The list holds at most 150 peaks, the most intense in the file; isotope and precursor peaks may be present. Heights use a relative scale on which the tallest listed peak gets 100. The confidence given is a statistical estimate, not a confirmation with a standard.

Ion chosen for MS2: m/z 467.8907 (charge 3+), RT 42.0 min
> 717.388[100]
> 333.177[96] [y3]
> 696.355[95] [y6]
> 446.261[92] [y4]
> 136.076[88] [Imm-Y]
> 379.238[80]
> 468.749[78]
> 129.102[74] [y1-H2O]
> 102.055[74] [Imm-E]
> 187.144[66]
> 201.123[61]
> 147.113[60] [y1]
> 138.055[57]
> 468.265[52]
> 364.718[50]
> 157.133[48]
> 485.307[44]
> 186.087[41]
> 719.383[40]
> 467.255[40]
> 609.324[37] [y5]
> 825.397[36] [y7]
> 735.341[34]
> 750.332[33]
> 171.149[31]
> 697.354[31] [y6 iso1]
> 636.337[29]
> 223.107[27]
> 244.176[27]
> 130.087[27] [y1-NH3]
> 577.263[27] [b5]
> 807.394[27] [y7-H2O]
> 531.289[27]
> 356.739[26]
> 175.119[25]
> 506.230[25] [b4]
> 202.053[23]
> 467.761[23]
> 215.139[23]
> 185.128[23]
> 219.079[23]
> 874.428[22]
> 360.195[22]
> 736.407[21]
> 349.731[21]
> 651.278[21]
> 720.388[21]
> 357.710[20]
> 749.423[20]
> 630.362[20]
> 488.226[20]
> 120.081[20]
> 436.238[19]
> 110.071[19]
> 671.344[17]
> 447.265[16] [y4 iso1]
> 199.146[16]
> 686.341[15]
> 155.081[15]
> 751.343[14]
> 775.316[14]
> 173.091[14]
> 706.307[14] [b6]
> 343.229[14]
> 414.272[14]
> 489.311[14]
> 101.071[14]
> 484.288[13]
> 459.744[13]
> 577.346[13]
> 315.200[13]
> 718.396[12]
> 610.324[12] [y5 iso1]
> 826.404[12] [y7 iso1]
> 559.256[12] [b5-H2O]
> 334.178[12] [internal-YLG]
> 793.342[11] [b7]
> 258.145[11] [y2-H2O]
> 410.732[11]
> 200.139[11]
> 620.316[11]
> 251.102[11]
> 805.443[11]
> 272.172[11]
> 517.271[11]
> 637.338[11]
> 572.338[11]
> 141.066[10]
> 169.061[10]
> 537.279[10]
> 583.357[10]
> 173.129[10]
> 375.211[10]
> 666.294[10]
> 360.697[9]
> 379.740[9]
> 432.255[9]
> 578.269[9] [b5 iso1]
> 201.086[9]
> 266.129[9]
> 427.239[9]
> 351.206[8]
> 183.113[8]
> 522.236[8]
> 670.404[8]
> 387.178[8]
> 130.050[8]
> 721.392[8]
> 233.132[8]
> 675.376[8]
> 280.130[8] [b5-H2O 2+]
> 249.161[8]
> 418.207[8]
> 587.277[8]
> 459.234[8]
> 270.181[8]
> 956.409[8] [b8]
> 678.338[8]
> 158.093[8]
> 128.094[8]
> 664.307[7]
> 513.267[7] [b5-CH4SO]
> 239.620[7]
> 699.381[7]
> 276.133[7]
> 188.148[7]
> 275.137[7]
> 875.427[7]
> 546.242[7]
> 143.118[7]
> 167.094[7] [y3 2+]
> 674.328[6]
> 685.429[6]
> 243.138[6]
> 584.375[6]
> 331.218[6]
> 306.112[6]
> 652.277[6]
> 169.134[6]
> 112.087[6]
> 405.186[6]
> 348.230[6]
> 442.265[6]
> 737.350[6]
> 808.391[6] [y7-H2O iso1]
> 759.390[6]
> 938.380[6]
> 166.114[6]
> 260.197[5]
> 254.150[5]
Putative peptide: M[Oxidation]KETAESYLGEK, almost certain, 99%
Calculated monoisotopic mass: 1400.6493 Da
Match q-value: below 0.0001
Measured neutral mass: 1400.650 Da
Stretches of unproven order: M1-T4, G10-E11

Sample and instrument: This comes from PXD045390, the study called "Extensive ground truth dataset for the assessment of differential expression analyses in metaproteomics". Digest: trypsin. Instrument = Orbitrap Exploris 480; fragmentation = HCD.